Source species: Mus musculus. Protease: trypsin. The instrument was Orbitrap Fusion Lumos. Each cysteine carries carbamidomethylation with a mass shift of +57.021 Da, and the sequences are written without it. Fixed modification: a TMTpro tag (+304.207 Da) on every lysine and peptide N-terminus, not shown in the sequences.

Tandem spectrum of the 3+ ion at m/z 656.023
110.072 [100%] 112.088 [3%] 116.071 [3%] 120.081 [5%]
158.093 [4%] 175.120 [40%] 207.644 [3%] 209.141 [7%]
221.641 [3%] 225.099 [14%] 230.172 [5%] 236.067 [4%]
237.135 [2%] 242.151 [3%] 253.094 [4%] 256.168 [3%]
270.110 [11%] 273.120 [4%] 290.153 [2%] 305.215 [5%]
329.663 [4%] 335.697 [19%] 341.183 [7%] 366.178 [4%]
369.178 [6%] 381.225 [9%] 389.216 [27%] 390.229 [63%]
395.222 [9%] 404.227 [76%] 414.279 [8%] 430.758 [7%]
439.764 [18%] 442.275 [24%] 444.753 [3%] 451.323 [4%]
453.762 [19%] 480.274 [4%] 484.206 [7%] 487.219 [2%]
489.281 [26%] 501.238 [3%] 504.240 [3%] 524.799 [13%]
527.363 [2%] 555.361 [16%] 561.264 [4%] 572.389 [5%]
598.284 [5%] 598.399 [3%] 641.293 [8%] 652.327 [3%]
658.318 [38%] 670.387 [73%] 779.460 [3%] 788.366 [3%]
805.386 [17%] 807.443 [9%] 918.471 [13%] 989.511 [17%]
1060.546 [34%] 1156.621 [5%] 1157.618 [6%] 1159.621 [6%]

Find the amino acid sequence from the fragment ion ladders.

At charge 3+, a precursor m/z of 656.023 gives a neutral mass of 1965.047 Da.

y ladder from the C-terminus, baseline water + proton = 19.018:
y1 175.120: +156.102 = R
y3 389.216: +214.096 = possibly D + V
y4 504.240: +115.024 = D
y5 561.264: +57.024 = G
y6 658.318: +97.054 = P
y7 805.386: +147.068 = F
y8 918.471: +113.085 = L/I
y9 989.511: +71.040 = A
y10 1060.546: +71.035 = A
y11 1159.621: +99.075 = V
Last y ion to whole peptide (MH+): 806.43 = a gap, not read here

Reading the b ions from the N-terminus, with a proton (1.007) as the start:
b1 442.275: +441.268 = H with the terminal +304.21
b2 555.361: +113.086 = L/I
b3 670.387: +115.026 = D
b4 807.443: +137.056 = H

Partial sequence: HLDHVAALFPGD[214.096 Da]R. Each L may be isoleucine.

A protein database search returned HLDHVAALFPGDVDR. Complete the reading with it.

VD accounts for the 214.096 gap (calc. 214.095).
Peptide mass: 1965.039 Da (calculated).

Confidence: 0.99
Identified fragments:
| m/z | ion |
|---|---|
| 110.07 | immonium H |
| 112.09 | immonium R-NH3 |
| 120.08 | immonium F |
| 158.09 | y1-NH3 |
| 175.12 | y1 |
| 209.14 | int(HV-CO) |
| 221.64 | b1²⁺ |
| 225.10 | int(DH-CO) |
| 237.14 | int(HV) |
| 242.15 | int(VAA) |
| 253.09 | int(DH) |
| 256.17 | int(AAL) |
| 270.11 | int(PGD) |
| 273.12 | y2-NH3 |
| 305.22 | tag ion |
| 329.66 | y6²⁺ |
| 335.70 | b3²⁺ |
| 366.18 | int(LDH) |
| 369.18 | int(PGDV) |
| 389.22 | y3 |
| 395.22 | b4-H2O²⁺ |
| 404.23 | b4²⁺ |
| 414.28 | a1 |
| 442.28 | b1 |
| 444.75 | b5-H2O²⁺ |
| 453.76 | b5²⁺ |
| 480.27 | b6-H2O²⁺ |
| 484.21 | int(PGDVD) |
| 487.22 | y4-NH3 |
| 489.28 | b6²⁺ |
| 504.24 | y4 |
| 524.80 | b7²⁺ |
| 527.36 | a2 |
| 555.36 | b2 |
| 561.26 | y5 |
| 641.29 | y6-NH3 |
| 658.32 | y6 |
| 670.39 | b3 |
| 788.37 | y7-NH3 |
| 805.39 | y7 |
| 807.44 | b4 |
| 918.47 | y8 |
| 989.51 | y9 |
| 1060.55 | y10 |
| 1159.62 | y11 |